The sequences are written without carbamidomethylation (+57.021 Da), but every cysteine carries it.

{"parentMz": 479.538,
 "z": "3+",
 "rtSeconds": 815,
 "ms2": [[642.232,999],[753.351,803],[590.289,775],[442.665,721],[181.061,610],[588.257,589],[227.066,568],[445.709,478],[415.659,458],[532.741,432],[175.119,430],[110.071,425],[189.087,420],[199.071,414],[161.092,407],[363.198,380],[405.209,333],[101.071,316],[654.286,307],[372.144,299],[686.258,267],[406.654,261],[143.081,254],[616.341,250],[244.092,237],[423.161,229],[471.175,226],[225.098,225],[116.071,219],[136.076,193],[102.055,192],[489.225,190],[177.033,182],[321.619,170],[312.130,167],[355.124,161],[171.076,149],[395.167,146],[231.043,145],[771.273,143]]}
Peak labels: 753.351 y6, 590.289 y5, 588.257 y10-17^2, 227.066 b2-18, 445.709 y7^2, 532.741 y9^2, 175.119 y1, 110.071 imm. H, 405.209 y3, 101.071 imm. Q, 654.286 y11^2, 244.092 int. DQ, 225.098 int. SH, 136.076 imm. Y, 102.055 a1, 489.225 y8^2, 312.130 int. SSH, 355.124 b3-18
Match: Q(+0.98)DQSSHYGQTER 70%; else QDQ(+0.98)SSHYGQTER 30%
Species: Homo sapiens | Measured neutral mass: 1435.592 Da

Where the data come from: Biological source: Homo sapiens. The sample: material: saliva; clinical group: healthy; fraction: 7. Cleavage enzyme: trypsin. Fragmentation type: HCD.